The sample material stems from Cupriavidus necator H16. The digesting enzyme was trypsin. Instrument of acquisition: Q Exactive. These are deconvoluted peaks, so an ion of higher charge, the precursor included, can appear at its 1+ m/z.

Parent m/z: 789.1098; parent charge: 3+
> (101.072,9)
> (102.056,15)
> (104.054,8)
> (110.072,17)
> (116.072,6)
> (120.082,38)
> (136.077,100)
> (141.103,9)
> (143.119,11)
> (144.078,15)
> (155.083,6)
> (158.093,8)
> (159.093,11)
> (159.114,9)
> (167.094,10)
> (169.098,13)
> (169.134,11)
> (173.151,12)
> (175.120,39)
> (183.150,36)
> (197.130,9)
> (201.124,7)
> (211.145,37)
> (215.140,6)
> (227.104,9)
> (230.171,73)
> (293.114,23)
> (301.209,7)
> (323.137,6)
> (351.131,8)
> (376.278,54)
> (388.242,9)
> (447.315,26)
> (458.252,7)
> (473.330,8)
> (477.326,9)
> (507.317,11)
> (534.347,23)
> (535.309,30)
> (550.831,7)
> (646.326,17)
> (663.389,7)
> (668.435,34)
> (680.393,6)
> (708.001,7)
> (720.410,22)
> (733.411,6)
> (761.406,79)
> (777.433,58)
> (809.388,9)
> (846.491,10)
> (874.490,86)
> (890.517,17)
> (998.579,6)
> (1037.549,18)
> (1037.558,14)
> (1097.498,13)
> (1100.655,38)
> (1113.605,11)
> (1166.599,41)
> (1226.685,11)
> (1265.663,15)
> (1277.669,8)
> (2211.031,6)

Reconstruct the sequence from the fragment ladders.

The precursor, m/z 789.1098 with charge state 3+, has neutral mass 2364.308 Da.

y ions in order from the C-terminus, measured from water plus a proton (19.018):
y1 376.278: +357.260 = K(+229.16)
y2 447.315: +71.037 = A
y3 534.347: +87.032 = S
y4 663.389: +129.042 = maybe E
y5 720.410: +57.021 = G
y6 777.433: +57.023 = G
y7 890.517: +113.084 = L/I
y9 1100.655: +210.138 = a gap that fits L/I + P (order open)
Beyond the last y ion, up to the whole peptide (MH+): 1264.66 = a gap (residues unknown)

From the N-terminus, the b series, with one proton (1.007) as its origin:
b1 301.209: +300.202 = A with the terminal +229.16
b2 388.242: +87.033 = S
b3 535.309: +147.067 = F
b5 761.406: +226.097 = a gap that fits E + P (order open)
b6 874.490: +113.084 = L/I
b7 1037.549: +163.059 = Y
b8 1166.599: +129.050 = E
b9 1265.663: +99.064 = V

Sequence with mass gaps: [TMT6plex]-ASF{226.097}LYEV{210.138}LGG{129.042}SAK[TMT6plex]. Read L as L or I.

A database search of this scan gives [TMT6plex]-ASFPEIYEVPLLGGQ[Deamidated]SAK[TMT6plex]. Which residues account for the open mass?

226.097: PE, 226.095 by calculation
210.138: PL, 210.137 by calculation
129.042: Q[Deamidated], 129.043 by calculation
Total: 2364.298 Da calculated, 2364.308 Da from the precursor.

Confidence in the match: very strong, 99%
Fragment annotation: 136.077 is imm(Y), 874.490 is b6, 761.406 is b5, 230.171 is cleaved tag, 777.433 is y6, 376.278 is y1, 1166.599 is b8, 120.082 is imm(F), 1100.655 is y9, 211.145 is internal-PL, 183.150 is internal-PL-CO, 535.309 is b3, 447.315 is y2, 534.347 is y3, 293.114 is internal-YE, 720.410 is y5, 1037.549 is b7, 890.517 is y7, 1265.663 is b9, 102.056 is imm(E), 507.317 is a3, 169.134 is internal-VP-CO, 846.491 is a6, 388.242 is b2, 197.130 is internal-VP, 227.104 is internal-PE, 301.209 is b1, 663.389 is y4, 550.831 is y9^2+, 733.411 is a5